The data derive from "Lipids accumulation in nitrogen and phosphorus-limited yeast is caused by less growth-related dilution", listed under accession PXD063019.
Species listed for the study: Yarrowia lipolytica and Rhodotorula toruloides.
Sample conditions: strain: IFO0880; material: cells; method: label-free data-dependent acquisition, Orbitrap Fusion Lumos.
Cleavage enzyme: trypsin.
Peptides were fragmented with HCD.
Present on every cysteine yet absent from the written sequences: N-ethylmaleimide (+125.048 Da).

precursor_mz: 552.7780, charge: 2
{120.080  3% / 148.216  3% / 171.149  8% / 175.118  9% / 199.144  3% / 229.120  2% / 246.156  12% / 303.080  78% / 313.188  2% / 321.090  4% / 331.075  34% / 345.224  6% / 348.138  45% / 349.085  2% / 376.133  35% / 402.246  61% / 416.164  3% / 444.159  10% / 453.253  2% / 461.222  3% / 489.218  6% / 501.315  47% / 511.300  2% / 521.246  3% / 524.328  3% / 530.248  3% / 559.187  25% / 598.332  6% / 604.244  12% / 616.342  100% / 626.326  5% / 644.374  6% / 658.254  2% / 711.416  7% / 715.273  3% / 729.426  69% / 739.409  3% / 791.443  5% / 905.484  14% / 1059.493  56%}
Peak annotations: 175.118 (y1+), 246.156 (y2+), 345.224 (y3+), 402.246 (y4+), 501.315 (y5+), 616.342 (y6+), 729.426 (y7+), 376.133 (b2+), 489.218 (b3+), 604.244 (b4+), 598.332 (y6-H2O+), 711.416 (y7-H2O+), 348.138 (a2+), 461.222 (a3+), 229.120 (LD internal), 120.080 (immonium F)
Top hit: CFLDVGVAR (prob. 99%)
Modifications: only the fixed ones | Bonds covered: 7 of 8 | Order taken from the database: C1-F2